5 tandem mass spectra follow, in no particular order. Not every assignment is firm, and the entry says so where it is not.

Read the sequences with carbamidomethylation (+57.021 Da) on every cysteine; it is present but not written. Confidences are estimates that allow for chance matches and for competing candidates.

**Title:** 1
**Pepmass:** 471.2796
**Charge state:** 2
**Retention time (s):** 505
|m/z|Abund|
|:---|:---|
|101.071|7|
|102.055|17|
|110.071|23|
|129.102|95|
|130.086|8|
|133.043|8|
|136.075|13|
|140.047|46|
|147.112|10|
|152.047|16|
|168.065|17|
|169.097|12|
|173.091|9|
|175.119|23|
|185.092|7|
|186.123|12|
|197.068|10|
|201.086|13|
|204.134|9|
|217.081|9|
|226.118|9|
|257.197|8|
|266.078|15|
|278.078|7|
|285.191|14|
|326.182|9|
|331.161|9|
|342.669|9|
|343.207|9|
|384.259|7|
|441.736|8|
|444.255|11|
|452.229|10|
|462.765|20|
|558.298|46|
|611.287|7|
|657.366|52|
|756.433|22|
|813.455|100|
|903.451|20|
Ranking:
#1 KGVVNTPAR: secure
Molecular formula: C40H72N14O12 | Monoisotopic mass: 940.5454 Da | Mass error: -0.8 ppm | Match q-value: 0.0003
Fragment assignments:
ion	m/z
y1	175.119
y3	343.207
y4	444.255
y5	558.298
y6	657.366
y7	756.433
y8	813.455
b2	186.123
b3	285.191
b4	384.259
y3-NH3	326.182
b2-NH3	169.097
a3	257.197
precursor-NH3^2	462.765

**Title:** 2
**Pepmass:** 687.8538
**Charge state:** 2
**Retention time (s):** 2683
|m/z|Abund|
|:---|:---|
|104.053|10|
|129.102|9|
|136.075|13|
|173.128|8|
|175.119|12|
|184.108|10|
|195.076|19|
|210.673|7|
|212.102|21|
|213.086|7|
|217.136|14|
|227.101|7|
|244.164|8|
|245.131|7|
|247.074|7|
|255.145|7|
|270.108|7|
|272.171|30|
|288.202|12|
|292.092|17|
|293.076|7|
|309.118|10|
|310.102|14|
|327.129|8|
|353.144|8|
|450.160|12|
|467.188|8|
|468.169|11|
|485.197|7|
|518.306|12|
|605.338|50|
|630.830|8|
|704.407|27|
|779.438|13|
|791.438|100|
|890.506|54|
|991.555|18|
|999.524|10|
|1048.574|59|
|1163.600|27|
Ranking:
#1 NPDGTVSVSFVPR: secure
Molecular formula: C60H95N17O20 | Monoisotopic mass: 1373.6939 Da | Mass error: -0.6 ppm | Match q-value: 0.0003
Fragment assignments:
ion	m/z
y1	175.119
y2	272.171
y4	518.306
y5	605.338
y6	704.407
y7	791.438
y8	890.506
y9	991.555
y10	1048.574
y11	1163.600
y12^2	630.830
b2	212.102
b3	327.129
b5	485.197
y2-NH3	255.145
b2-NH3	195.076
b3-H2O	309.118
b3-NH3	310.102
b5-H2O	467.188
b5-NH3	468.169
a2	184.108
int. PD	213.086
int. PDG	270.108

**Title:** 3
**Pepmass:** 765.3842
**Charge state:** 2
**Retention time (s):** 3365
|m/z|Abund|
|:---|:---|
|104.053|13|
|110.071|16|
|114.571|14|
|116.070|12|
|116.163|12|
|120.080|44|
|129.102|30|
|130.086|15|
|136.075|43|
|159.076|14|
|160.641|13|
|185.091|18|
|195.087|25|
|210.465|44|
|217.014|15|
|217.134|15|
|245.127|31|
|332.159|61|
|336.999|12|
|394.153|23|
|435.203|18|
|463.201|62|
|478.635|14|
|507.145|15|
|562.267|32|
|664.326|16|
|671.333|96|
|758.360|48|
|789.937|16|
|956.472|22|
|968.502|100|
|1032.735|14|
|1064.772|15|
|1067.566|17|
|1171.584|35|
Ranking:
#1 SPFMVPISPPGDASK: secure
Molecular formula: C69H108N16O21S | Monoisotopic mass: 1528.7596 Da | Mass error: -3.7 ppm | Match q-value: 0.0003
Fragment assignments:
ion	m/z
y7	671.333
y8	758.360
y10	968.502
y11	1067.566
b2	185.091
b3	332.159
b4	463.201
b5	562.267
y1-H2O	129.102
y1-NH3	130.086
a4	435.203
int. AS	159.076
int. PF-CO	217.134
int. PF	245.127
imm. M	104.053
imm. F	120.080

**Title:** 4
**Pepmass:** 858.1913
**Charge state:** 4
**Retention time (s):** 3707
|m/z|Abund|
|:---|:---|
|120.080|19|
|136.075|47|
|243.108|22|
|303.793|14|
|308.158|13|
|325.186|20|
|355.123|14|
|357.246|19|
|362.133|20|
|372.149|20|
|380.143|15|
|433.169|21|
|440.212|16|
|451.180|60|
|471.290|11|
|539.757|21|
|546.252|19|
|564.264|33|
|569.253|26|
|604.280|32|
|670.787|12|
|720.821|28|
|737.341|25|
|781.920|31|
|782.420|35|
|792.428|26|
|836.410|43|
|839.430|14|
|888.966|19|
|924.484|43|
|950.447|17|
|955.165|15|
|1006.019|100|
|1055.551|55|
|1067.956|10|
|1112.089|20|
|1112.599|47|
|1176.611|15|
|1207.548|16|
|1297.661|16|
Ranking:
#1 NPIDEPAVNQELVYAVDARPVEAFPSHNPIK: favoured
#2 PNIDEPAVNQELVYAVDARPVEAFPSHNPIK: outside chance
Fragment assignments, taking the likeliest candidate:
ion	m/z
y3	357.246
y4	471.290
y7	792.428
y14^2	781.920
y15^2	839.430
y16^2	888.966
y17^2	924.484
y18^2	1006.019
y19^2	1055.551
y20^2	1112.089
y21^2	1176.611
y23^2	1297.661
b3	325.186
b4	440.212
b5	569.253
b7	737.341
b8	836.410
b9	950.447
b11	1207.548
b3-NH3	308.158
int. NQ	243.108
int. NQE	372.149
imm. F	120.080
imm. Y	136.075
y14^2 iso1	782.420
y20^2 iso1	1112.599

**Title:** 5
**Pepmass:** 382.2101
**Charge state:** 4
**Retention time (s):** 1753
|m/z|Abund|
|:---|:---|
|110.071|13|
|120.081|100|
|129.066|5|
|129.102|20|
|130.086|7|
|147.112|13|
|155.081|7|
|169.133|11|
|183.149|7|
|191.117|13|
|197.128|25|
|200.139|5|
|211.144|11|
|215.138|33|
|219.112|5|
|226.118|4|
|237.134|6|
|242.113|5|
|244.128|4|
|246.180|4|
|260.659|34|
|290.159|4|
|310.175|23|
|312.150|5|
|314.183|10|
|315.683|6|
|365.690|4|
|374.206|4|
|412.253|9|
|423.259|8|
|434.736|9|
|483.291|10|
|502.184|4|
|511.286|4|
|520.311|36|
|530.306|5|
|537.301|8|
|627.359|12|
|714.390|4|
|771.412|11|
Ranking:
#1 FADKPVPGSPFHVK: secure
Molecular formula: C73H108N18O18 | Monoisotopic mass: 1524.8089 Da | Mass error: +1.6 ppm | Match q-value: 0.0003
Fragment assignments:
ion	m/z
y1	147.112
y2	246.180
y4	530.306
y5	627.359
y5^2	314.183
y6	714.390
y7	771.412
y8^2	434.736
y8^3	290.159
b2	219.112
y1-H2O	129.102
y1-NH3	130.086
a2	191.117
int. PG	155.081
int. PV-CO	169.133
int. PV	197.128
int. HV	237.134
int. PGS	242.113
int. DK	244.128
imm. H	110.071
imm. F	120.081

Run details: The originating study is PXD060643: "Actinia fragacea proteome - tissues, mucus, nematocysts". Organism(s): Actinia fragacea. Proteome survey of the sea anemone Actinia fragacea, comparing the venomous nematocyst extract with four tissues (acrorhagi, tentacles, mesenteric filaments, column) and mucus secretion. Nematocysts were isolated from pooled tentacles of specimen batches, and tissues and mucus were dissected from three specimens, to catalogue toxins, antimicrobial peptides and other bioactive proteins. Proteins were subjected to digestion with trypsin. Acquisition was done on Q Exactive HF.